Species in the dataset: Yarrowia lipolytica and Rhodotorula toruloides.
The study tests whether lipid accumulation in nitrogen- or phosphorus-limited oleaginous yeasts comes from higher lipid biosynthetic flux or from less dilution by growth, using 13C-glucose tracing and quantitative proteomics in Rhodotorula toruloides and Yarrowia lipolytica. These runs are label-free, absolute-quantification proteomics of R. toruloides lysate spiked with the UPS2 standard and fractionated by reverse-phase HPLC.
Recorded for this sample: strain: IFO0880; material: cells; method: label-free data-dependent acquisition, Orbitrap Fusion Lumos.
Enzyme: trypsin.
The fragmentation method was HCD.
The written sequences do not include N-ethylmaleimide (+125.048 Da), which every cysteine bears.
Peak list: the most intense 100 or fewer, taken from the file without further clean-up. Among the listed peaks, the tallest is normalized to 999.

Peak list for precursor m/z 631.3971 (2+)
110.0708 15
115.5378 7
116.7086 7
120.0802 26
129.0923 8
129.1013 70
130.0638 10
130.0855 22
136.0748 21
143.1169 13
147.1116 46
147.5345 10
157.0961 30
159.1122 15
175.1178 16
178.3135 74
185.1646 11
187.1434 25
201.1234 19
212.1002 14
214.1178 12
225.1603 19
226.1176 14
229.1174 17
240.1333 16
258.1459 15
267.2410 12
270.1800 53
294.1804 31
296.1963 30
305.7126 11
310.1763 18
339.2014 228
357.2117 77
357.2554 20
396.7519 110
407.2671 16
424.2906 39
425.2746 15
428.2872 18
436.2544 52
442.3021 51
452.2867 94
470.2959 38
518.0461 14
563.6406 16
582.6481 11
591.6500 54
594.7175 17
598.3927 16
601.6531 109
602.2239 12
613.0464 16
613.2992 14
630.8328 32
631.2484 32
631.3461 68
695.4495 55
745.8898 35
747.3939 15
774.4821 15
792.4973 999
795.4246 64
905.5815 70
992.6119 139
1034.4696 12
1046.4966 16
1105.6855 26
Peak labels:
147.1116: y1+
357.2554: y3+
428.2872: y4+
598.3927: y6+
695.4495: y7+
792.4973: y8+
396.7519: y8++
905.5815: y9+
992.6119: y10+
1105.6855: y11+
157.0961: b2+
270.1800: b3+
357.2117: b4+
470.2959: b5+
130.0855: y1-NH3+
339.2014: b4-H2O+
452.2867: b5-H2O+
129.1013: a2+
442.3021: a5+
201.1234: internal LS
436.2544: internal PPAVA
First choice: GVLSLPPAVAPIK
Confidence in the match: confident
Other candidates: nothing close
Molecular formula: C60H104N14O15
Monoisotopic mass: 1260.7806 Da
Explained intensity: 67%
Bond coverage: 9 of 12
Order not shown by the fragments: G1-V2, A8-V9, P11-I12